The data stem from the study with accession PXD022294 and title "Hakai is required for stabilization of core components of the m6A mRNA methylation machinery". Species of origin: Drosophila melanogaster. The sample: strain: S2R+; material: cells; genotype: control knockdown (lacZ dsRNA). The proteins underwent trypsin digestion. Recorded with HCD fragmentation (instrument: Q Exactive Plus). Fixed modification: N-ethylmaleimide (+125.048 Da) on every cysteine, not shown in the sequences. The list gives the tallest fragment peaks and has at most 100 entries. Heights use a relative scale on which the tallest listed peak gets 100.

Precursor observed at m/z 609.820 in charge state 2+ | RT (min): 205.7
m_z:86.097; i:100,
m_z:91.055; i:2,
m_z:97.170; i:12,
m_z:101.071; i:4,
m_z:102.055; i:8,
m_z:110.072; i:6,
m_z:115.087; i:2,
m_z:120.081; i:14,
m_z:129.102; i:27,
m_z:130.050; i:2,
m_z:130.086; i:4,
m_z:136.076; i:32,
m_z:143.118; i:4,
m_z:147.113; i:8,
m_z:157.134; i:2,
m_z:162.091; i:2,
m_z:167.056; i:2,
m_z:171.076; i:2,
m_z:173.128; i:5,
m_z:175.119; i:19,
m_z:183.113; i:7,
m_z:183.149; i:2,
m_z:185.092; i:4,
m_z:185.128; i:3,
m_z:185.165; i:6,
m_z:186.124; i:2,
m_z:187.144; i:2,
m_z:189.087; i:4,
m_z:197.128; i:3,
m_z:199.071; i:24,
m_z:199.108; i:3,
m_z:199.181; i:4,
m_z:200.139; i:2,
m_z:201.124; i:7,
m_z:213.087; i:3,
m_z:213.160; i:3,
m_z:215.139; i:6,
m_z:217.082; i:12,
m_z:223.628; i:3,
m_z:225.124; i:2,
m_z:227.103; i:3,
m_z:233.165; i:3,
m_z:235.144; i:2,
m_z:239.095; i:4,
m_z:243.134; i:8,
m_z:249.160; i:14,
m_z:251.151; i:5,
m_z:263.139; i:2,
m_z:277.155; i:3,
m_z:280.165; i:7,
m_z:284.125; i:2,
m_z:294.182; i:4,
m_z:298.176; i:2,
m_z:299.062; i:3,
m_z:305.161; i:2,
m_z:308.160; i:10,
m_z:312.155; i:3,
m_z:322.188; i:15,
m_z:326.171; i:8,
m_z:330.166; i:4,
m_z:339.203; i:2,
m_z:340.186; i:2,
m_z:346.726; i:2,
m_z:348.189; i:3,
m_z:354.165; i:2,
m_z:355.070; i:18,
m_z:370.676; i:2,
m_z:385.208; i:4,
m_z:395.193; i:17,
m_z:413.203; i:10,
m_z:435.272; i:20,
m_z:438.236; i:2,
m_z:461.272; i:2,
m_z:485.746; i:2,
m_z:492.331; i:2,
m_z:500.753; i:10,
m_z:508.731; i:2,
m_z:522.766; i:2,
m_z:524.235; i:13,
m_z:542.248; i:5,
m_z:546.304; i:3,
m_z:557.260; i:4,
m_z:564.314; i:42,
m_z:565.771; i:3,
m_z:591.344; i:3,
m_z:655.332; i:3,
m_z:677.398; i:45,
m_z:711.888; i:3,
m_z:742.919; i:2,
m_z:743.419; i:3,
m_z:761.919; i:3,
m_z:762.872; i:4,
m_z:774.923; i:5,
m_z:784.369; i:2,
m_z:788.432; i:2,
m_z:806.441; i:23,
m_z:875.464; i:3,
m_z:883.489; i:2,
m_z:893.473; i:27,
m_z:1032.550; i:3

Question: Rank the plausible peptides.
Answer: [-17.0265]-QTLSEIELFR, confident

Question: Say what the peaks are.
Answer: 86.097: Imm-L/I; 677.398: y5; 564.314: y4; 893.473: y7; 199.071: internal SE-H2O; 806.441: y6; 435.272: y3; 175.119: y1; 395.193: b4-H2O; 322.188: y2; 120.081: Imm-F; 524.235: b5-H2O; 217.082: internal SE; 413.203: b4; 308.160: b3-H2O; 102.055: Imm-E; 243.134: internal EI; 326.171: b3; 183.113: internal LS-H2O; 201.124: internal LS; 215.139: internal TL; 173.128: internal LS-CO; 542.248: b5; 101.071: Imm-Q; 189.087: internal SE-CO; 185.092: a2; 330.166: internal LSE; 385.208: a4; 197.128: internal TL-H2O; 213.087: b2; 875.464: y7-H2O; 546.304: y4-H2O; 655.332: b6; 312.155: internal LSE-H2O; 298.176: a3; 788.432: y6-H2O; 187.144: internal TL-CO; 339.203: y5++; 305.161: y2-NH3; 438.236: y7-H2O++; 225.124: internal EI-H2O; 784.369: b7

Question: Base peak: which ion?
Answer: At m/z 86.097: Imm-L/I, corresponding to the immonium ion of leucine or isoleucine.

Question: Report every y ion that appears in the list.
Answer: y1, y2, y3, y4, y5, y6 and y7.